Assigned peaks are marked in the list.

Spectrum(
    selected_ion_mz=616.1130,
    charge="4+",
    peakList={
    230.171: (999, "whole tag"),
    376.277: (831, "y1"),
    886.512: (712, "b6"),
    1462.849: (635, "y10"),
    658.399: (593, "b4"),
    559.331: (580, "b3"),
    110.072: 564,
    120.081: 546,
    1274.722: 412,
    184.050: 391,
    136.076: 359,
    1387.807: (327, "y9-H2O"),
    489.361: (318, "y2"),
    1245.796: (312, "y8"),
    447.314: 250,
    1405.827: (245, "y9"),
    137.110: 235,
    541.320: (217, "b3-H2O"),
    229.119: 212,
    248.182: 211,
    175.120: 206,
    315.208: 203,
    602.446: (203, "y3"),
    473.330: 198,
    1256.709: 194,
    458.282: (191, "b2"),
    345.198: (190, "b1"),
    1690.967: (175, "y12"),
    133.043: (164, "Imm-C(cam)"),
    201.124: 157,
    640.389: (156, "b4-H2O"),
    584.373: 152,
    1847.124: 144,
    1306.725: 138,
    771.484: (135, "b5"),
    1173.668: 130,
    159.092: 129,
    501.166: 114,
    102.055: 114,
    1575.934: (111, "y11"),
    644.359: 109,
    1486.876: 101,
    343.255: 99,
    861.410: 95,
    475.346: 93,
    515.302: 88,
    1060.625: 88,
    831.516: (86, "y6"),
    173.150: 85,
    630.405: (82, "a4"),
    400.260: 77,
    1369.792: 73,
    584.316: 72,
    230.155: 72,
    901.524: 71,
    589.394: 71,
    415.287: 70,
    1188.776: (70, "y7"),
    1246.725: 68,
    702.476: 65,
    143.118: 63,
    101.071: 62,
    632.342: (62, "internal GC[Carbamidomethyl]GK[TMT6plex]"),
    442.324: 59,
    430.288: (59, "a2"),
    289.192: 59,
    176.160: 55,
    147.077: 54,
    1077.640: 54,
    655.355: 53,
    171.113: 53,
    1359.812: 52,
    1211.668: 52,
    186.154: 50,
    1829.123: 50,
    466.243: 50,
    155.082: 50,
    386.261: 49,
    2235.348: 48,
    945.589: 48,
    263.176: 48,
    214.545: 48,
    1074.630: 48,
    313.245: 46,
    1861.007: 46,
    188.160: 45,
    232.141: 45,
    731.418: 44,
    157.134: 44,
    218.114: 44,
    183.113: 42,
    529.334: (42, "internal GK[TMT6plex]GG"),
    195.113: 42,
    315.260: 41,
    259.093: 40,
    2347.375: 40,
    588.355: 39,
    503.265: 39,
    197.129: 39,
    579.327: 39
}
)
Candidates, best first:
#1 [TMT6plex]-DITVLDLGC[Carbamidomethyl]GK[TMT6plex]GGDLLK[TMT6plex], 0.99
Modified residues: a TMT 6/10/11-plex tag on the N-terminus, carbamidomethylation on C9, a TMT 6/10/11-plex tag on K11 and a TMT 6/10/11-plex tag on K17
Elemental formula: C100[13C]12H192N23[15N]3O32S
Precursor mass error: -0.1 ppm
Matched intensity: 48%
Bonds covered: 14 of 16
Protein: mRNA cap guanine-N(7) methyltransferase (RNMT, O43148)
Position in protein: 198-214
Stretches of unproven order: G12-D14

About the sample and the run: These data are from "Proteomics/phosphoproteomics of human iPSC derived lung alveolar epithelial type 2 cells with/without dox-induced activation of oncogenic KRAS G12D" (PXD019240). Sample source (organism): Homo sapiens. Sample conditions: strain: iPSC line with NKX2-1 GFP and SFTPC tdTomato reporters; material: iPSC-derived alveolar epithelial type 2 cells; genotype: doxycycline-inducible KRAS G12D in AAVS1; extract: whole proteome; tmt mix: doxycycline vs vehicle. Enzymatic digestion was performed using trypsin. For these measurements the instrument was Q Exactive HF-X. The peak lists were processed by MaxQuant, which moves fragments of known charge to their 1+ m/z.